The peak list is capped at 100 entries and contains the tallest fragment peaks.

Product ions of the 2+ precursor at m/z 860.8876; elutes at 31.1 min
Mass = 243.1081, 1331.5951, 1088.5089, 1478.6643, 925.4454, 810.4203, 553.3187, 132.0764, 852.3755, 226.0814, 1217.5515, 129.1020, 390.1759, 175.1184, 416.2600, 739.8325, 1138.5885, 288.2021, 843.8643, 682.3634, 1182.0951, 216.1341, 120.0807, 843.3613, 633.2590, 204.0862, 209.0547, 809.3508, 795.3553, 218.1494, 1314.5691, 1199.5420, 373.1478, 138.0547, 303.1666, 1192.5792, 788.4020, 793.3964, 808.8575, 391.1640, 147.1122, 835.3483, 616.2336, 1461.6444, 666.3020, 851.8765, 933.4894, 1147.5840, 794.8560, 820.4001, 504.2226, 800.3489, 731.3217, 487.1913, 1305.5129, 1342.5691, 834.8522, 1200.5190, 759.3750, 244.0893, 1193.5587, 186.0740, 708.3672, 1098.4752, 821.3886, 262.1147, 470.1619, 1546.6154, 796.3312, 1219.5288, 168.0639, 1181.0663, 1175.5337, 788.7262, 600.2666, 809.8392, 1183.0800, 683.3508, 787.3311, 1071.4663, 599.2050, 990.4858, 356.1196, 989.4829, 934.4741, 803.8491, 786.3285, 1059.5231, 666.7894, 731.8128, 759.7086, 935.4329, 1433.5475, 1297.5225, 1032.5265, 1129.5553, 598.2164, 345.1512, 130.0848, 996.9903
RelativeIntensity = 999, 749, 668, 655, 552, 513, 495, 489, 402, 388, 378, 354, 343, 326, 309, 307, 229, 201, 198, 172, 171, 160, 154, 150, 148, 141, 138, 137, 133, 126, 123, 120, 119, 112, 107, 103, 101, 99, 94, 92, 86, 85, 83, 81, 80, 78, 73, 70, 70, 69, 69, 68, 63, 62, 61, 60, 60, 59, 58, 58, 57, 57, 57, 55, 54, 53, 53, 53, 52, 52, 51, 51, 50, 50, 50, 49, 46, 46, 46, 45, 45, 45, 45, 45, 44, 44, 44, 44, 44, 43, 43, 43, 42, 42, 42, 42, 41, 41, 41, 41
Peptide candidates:
  NQFNEYDQEHQIR, probability 99%
Modified residues: none
Molecular formula: C73H105N23O26
Precursor mass error: +0.3 ppm
Share of listed intensity explained: 63%
Cleavages seen: 11 of 12
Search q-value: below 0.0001
Protein: Phosphomannomutase (100121864, A0A7M7G6T3)
Species: Nasonia vitripennis
Measured neutral mass: 1719.761 Da
Labelled peaks: 120.0807 [imm(F)] | 175.1184 [y1] | 226.0814 [b2-NH3] | 243.1081 [b2] | 288.2021 [y2] | 373.1478 [b3-NH3] | 390.1759 [b3] | 416.2600 [y3] | 487.1913 [b4-NH3] | 504.2226 [b4] | 553.3187 [y4] | 616.2336 [b5-NH3] | 633.2590 [b5] | 666.3020 [y10++] | 682.3634 [y5] | 731.3217 [y11-NH3++] | 739.8325 [y11++] | 793.3964 [y6-NH3] | 794.8560 [y12-H2O++] | 795.3553 [y12-NH3++] | 796.3312 [b6] | 810.4203 [y6] | 851.8765 [parent-H2O++] | 852.3755 [parent-NH3++] | 925.4454 [y7] | 1088.5089 [y8] | 1199.5420 [y9-H2O] | 1200.5190 [y9-NH3] | 1217.5515 [y9] | 1305.5129 [b10] | 1314.5691 [y10-NH3] | 1331.5951 [y10] | 1461.6444 [y11-NH3] | 1478.6643 [y11]

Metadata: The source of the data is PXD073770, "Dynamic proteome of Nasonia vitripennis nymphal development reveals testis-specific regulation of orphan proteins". Species of origin: Nasonia vitripennis. Digestion enzyme: trypsin. Spectra from Q Exactive HF.